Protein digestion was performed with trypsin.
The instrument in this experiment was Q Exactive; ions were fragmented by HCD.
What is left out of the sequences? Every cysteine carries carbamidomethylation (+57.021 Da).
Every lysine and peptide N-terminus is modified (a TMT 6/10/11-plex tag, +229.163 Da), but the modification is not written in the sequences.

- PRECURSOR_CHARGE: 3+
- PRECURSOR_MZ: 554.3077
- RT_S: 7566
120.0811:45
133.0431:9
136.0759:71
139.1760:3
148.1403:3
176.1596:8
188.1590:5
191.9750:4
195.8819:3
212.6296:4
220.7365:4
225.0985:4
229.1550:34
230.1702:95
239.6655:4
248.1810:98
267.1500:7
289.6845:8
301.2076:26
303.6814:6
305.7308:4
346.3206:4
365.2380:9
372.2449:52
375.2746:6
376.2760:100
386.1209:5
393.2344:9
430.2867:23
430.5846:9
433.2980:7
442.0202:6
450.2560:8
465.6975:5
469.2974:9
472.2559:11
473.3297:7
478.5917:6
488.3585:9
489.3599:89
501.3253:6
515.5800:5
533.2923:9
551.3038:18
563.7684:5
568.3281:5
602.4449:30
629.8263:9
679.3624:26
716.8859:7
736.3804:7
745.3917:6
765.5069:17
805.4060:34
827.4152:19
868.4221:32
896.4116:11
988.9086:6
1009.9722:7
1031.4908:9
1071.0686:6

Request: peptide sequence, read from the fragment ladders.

Precursor m/z 554.3077 at 3+ works out to 1659.901 Da neutral mass.

y ladder as read from the C-terminus, with water plus a proton (19.018) as the base:
y1 376.2760: +357.2582 = K(+229.16)
y2 489.3599: +113.0839 = L/I
y3 602.4449: +113.0850 = L/I
y4 765.5069: +163.0620 = Y
The whole peptide (MH+) lies 895.40 above the last y ion, matching a gap of unknown composition

Start at 1.007 (a proton) and follow the b series from the N-terminus:
b1 393.2344: +392.2271 = Y with the terminal +229.16
b2 450.2560: +57.0216 = G
b3 551.3038: +101.0478 = T
b4 679.3624: +128.0586 = Q
b5 736.3804: +57.0180 = G
b6 896.4116: +160.0312 = C(+57.02)

It matches YGTQGCYLLK, which is 1659.906 Da by calculation. Caveat: nothing in these steps tells L from I.

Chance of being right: 99%
Fragment assignments:
- y1, 376.2760
- y2, 489.3599
- y3, 602.4449
- y4, 765.5069
- b1, 393.2344
- b2, 450.2560
- b3, 551.3038
- b4, 679.3624
- b5, 736.3804
- b6, 896.4116
- b3-18, 533.2923
- a1, 365.2380
- a6, 868.4221
- immonium C(cam), 133.0431
- immonium Y, 136.0759
- cleaved tag, 230.1702